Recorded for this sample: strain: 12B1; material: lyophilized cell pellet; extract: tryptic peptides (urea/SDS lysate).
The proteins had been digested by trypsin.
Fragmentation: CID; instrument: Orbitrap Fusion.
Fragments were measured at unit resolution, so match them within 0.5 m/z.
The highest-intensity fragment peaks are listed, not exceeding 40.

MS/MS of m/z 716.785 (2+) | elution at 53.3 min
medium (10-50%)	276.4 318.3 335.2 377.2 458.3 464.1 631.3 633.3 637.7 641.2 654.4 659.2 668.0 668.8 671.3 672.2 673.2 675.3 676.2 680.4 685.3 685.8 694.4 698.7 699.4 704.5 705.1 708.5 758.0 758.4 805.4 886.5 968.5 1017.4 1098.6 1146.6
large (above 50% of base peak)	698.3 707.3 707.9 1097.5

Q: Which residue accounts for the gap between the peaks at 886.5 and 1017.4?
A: The residue mass of methionine (M) is 131.0, which matches the gap of 130.9.

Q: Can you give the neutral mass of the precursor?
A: 1431.555 Da, which is the difference m/z − 1.00728 multiplied by 2.

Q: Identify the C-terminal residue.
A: It is lysine (K).

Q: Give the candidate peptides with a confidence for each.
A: SAQEMQSYMDDK
Estimated confidence: 99%
Not ruled out: nothing close

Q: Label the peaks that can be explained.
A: 707.3 = precursor-H2O^2+, 1017.4 = y8, 886.5 = y7, 758.4 = y6, 1146.6 = y9, 675.3 = b6, 671.3 = y5, 377.2 = y3

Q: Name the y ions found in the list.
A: y3, y5, y6, y7, y8 and y9.